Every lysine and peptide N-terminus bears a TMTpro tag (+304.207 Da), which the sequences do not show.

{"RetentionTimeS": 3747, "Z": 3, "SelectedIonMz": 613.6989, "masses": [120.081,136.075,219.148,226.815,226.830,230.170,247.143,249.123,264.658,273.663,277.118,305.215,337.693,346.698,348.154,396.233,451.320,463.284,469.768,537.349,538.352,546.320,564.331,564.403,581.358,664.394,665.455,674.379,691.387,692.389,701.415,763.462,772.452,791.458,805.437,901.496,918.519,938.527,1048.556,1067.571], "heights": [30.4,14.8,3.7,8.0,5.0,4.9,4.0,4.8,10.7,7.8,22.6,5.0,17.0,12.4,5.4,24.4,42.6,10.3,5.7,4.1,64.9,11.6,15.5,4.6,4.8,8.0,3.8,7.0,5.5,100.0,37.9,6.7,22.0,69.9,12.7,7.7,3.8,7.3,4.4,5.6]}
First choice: LSGNEIQGATLK (prob. 0.90)
Modifications: only the fixed ones | Calculated monoisotopic mass: 1838.0759 Da | Mass error: -0.5 ppm | Intensity explained: 12% | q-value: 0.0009 | Protein match: histidine kinase (kdpD, Q6MLZ7) | Location: 496-507 | Taxon: Bdellovibrio bacteriovorus | Precursor neutral mass: 1838.075 Da
Peak assignments: {"tag ion": 305.215, "y1": 451.320, "y2": 564.403, "y3": 665.455, "b5": 805.437, "b6-NH3": 901.496, "b6": 918.519}
Probable co-eluting peptide: GTTQVFEAYSK (3+, m/z 613.68): b2 463.284, y2 538.352, b3 564.331, b4 692.389, y3 701.415, y4 772.452, b5 791.458, b6 938.527, y6 1048.556, b7 1067.571

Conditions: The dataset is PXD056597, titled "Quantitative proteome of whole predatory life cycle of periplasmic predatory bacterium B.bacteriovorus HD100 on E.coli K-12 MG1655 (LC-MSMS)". The sample originates from Bdellovibrio bacteriovorus HD100. Sample conditions: strain: HD100 and K-12 MG1655; material: cell pellet; genotype: wild type; medium: Ca/HEPES buffer. The peptides result from digestion with trypsin. Instrument used: Orbitrap Fusion Lumos.